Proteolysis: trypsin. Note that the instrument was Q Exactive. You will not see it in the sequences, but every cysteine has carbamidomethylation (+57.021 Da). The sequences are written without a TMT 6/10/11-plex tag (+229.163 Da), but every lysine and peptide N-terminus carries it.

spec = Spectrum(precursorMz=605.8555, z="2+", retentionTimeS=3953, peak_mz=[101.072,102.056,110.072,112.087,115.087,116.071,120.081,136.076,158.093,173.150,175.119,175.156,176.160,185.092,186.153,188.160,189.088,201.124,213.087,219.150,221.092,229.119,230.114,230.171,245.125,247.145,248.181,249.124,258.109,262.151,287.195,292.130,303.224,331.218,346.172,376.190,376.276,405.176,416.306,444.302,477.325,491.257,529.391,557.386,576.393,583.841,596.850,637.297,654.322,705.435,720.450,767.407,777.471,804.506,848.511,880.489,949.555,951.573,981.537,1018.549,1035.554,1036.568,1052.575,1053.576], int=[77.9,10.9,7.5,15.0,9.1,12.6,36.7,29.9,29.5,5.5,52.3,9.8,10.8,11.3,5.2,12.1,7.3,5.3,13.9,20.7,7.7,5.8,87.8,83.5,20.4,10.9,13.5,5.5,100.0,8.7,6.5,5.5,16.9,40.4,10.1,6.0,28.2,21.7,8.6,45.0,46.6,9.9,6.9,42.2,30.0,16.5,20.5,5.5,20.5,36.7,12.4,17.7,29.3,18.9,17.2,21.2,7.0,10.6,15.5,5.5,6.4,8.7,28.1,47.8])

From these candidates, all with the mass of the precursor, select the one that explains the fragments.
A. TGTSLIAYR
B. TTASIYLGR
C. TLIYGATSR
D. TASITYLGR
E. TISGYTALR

C
b and y ions with a match: 4 for A, 4 for B, 13 for C, 4 for D and 6 for E.

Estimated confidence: 0.99
Assigned peaks:
112.09 → R-NH3 immonium
136.08 → Y immonium
158.09 → y1-NH3
175.12 → y1
230.11 → int. GAT
230.17 → whole tag
245.13 → y2-NH3
262.15 → y2
292.13 → int. YGA
303.22 → a1
331.22 → b1
346.17 → y3-NH3
416.31 → a2
444.30 → b2
491.26 → y5
529.39 → a3
557.39 → b3
596.85 → parent-H2O^2
637.30 → y6-NH3
654.32 → y6
720.45 → b4
767.41 → y7
777.47 → b5
848.51 → b6
880.49 → y8
949.56 → b7